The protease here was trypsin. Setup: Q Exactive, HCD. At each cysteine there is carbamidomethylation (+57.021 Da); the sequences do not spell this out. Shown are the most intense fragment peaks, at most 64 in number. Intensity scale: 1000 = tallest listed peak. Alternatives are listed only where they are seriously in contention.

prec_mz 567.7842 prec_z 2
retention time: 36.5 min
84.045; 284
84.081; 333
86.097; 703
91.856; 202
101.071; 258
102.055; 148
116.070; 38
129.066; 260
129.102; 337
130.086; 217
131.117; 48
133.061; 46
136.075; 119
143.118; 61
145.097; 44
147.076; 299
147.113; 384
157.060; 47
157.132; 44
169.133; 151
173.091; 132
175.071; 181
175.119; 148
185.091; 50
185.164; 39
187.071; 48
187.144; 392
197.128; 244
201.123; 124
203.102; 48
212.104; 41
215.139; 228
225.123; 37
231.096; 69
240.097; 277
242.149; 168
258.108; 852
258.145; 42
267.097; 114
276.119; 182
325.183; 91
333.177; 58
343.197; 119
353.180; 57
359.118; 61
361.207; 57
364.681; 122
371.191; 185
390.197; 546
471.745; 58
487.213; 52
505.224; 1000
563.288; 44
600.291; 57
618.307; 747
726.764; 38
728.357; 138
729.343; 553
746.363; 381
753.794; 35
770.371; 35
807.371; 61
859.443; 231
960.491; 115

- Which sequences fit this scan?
  SSTLQIN[+0.9840]GGEK
How sure: confident, 99%
Also possible: none

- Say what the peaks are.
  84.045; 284 immonium E-H2O
84.081; 333 immonium K-NH3
86.097; 703 immonium L/I
91.856; 202 unknown
101.071; 258 immonium Q
102.055; 148 immonium E
116.070; 38 unknown
129.066; 260 unknown
129.102; 337 y1-H2O
130.086; 217 y1-NH3
131.117; 48 unknown
133.061; 46 unknown
136.075; 119 unknown
143.118; 61 unknown
145.097; 44 unknown
147.076; 299 a2
147.113; 384 y1
157.060; 47 b2-H2O
157.132; 44 unknown
169.133; 151 unknown
173.091; 132 unknown
175.071; 181 b2
175.119; 148 unknown
185.091; 50 unknown
185.164; 39 unknown
187.071; 48 int GE
187.144; 392 int TL-CO
197.128; 244 int TL-H2O
201.123; 124 unknown
203.102; 48 unknown
212.104; 41 unknown
215.139; 228 int TL
225.123; 37 unknown
231.096; 69 unknown
240.097; 277 unknown
242.149; 168 int LQ
258.108; 852 b3-H2O
258.145; 42 y2-H2O
267.097; 114 unknown
276.119; 182 b3
325.183; 91 unknown
333.177; 58 y3
343.197; 119 int TLQ
353.180; 57 unknown
359.118; 61 int N[+0.9840]GGE
361.207; 57 unknown
364.681; 122 y7-H2O 2+
371.191; 185 b4-H2O
390.197; 546 y4
471.745; 58 y9-H2O 2+
487.213; 52 y5-H2O
505.224; 1000 y5
563.288; 44 unknown
600.291; 57 unknown
618.307; 747 y6
726.764; 38 unknown
728.357; 138 unknown
729.343; 553 y7-NH3
746.363; 381 y7
753.794; 35 unknown
770.371; 35 unknown
807.371; 61 unknown
859.443; 231 y8
960.491; 115 y9

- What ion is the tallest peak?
  m/z 505.224 is identified as y5, representing the last 5 residues (NGGEK), charge 1+.

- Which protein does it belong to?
  Ceramide-binding protein SVF1 (SVF1, Q05515), residues 445 to 455.

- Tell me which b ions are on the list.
  b2 and b3.

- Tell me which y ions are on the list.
  y1, y3, y4, y5, y6, y7, y8 and y9.